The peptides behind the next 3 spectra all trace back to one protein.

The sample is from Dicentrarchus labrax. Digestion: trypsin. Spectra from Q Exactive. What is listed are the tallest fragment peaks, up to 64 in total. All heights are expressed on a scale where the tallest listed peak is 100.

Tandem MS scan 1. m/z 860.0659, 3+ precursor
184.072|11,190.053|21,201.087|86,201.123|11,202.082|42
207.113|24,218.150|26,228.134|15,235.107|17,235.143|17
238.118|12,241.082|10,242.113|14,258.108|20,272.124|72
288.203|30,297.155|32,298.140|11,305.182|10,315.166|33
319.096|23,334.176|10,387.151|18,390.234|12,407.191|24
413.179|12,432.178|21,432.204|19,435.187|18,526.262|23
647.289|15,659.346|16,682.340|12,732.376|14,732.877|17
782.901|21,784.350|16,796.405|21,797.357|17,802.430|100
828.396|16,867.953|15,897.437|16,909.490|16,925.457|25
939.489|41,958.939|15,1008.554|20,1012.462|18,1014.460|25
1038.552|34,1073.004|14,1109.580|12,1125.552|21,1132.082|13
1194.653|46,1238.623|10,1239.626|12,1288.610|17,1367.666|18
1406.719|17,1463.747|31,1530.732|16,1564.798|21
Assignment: AEAYVQEEQYEEAIKDYETAAK
Confidence: 99%
Peak annotations: 201.087: b2+ | 201.123: y2-NH3+ | 218.150: y2+ | 272.124: b3+ | 334.176: internal AYV | 387.151: internal QEE | 390.234: y4+ | 407.191: a4+ | 435.187: b4+ | 682.340: y6+ | 925.457: y8+ | 958.939: y16++ | 1014.460: y17-NH3++ | 1038.552: y9+ | 1109.580: y10+ | 1238.623: y11+ | 1239.626: y11+ iso1 | 1367.666: y12+ | 1530.732: y13+
Further peaks fit a co-eluting peptide: NSLGGSVDLGLTGPDGVVHPSLAESAK [z=3] - 202.082: b2+ | 305.182: y3+ | 315.166: b3+ | 802.430: y8+ | 939.489: y9+ | 1194.653: y12+ | 1406.719: y14+ | 1463.747: y15+ | 1564.798: y16+

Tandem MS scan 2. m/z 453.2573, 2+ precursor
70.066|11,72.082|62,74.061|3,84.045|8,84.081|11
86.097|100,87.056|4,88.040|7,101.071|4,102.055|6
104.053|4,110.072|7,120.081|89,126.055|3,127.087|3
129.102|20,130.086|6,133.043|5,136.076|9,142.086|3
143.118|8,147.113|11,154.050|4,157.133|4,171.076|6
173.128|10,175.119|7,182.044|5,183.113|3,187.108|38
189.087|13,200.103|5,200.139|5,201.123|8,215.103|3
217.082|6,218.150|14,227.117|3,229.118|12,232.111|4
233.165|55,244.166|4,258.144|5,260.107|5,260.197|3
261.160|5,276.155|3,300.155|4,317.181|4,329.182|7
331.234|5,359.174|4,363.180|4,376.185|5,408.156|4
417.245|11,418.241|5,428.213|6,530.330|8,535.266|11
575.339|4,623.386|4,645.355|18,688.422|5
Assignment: FIDIAQAK
Confidence: 99%
Peak annotations: 84.045: immonium Q-NH3 | 84.081: immonium K-NH3 | 86.097: immonium L/I | 88.040: immonium D | 101.071: immonium Q | 120.081: immonium F | 129.102: y1-H2O+ | 130.086: y1-NH3+ | 147.113: y1+ | 200.103: internal AQ | 200.139: y2-H2O+ | 201.123: y2-NH3+ | 218.150: y2+ | 229.118: internal ID | 233.165: a2+ | 261.160: b2+ | 300.155: internal DIA | 329.182: y3-NH3+ | 376.185: b3+ | 417.245: y4+ | 428.213: internal DIAQ | 530.330: y5+ | 645.355: y6+

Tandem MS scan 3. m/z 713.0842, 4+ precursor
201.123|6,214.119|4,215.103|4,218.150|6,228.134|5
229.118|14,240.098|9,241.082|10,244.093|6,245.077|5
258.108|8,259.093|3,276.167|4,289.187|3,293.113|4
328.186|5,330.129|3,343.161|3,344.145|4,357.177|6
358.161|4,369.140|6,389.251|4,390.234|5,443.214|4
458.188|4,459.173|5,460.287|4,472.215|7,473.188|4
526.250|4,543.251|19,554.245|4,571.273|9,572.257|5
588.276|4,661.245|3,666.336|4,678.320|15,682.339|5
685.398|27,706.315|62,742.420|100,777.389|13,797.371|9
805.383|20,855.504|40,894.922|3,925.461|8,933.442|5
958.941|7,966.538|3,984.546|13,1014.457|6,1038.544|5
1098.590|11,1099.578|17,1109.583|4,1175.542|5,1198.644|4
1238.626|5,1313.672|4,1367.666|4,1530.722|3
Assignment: DRAEAYVQEEQYEEAIKDYETAAK
Confidence: 99%
Peak annotations: 201.123: y2-NH3+ | 218.150: y2+ | 289.187: y3+ | 330.129: internal EEA | 357.177: internal VQE | 390.234: y4+ | 443.214: internal EEAI | 472.215: b4+ | 543.251: b5+ | 678.320: a6+ | 682.339: y6+ | 706.315: b6+ | 777.389: a7+ | 797.371: y7+ | 805.383: b7+ | 925.461: y8+ | 933.442: b8+ | 958.941: y16++ | 1014.457: y17-NH3++ | 1038.544: y9+ | 1109.583: y10+ | 1238.626: y11+ | 1367.666: y12+ | 1530.722: y13+
Further peaks fit a co-eluting peptide: IDVNEIGPQALTR [z=2] - 229.118: b2+ | 276.167: y2+ | 328.186: b3+ | 389.251: y3+ | 460.287: y4+ | 571.273: b5+ | 685.398: y6+ | 742.420: y7+ | 855.504: y8+ | 984.546: y9+ | 1098.590: y10+

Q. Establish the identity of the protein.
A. DnaJ homolog subfamily C member 3 (dnajc3a, A0A8P4KNF2).

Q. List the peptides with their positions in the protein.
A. DRAEAYVQEEQYEEAIKDYETAAK (350-373), AEAYVQEEQYEEAIKDYETAAK (352-373), FIDIAQAK (444-451).

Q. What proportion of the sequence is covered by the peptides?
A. That is 32 of 505 residues, so 6%.